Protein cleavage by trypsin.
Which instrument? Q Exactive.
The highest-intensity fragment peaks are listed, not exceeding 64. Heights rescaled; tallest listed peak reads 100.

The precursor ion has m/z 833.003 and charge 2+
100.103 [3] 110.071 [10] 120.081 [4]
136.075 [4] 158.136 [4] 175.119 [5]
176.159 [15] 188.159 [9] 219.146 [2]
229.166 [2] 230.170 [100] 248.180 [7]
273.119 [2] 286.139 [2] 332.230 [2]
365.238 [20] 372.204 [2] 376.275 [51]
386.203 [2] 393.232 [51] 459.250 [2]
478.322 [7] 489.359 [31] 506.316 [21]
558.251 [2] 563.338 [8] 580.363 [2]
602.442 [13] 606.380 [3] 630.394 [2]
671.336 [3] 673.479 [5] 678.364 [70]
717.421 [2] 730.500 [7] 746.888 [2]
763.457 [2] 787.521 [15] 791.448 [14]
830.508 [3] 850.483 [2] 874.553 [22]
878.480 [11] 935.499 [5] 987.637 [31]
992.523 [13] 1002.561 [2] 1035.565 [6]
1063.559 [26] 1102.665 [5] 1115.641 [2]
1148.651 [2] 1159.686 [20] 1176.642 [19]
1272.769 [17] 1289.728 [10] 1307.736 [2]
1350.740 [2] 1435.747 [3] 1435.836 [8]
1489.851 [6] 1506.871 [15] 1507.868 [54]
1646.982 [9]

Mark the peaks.
376.275 y1 +K(tmt)
489.359 y2 +L
602.442 y3 +I
673.479 y4 +A
730.500 y5 +G
787.521 y6 +G
874.553 y7 +S
987.637 y8 +L
1102.665 y9 +D
1159.686 y10 +G
1272.769 y11 +L
393.232 b1 +(tmt)-Y
506.316 b2 +L
563.338 b3 +G
678.364 b4 +D
791.448 b5 +L
878.480 b6 +S
935.499 b7 +G
992.523 b8 +G
1063.559 b9 +A
1176.642 b10 +I
1289.728 b11 +L
365.238 a1
478.322 a2
763.457 a5
850.483 a6
1035.565 a9
1148.651 a10
273.119 int SGGA
286.139 int LGD
136.075 Imm-Y
230.170 cleaved tag

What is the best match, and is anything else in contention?
(tmt)-YLGDLSGGAILK(tmt)
Confidence in the match: 0.99
Close rivals: none close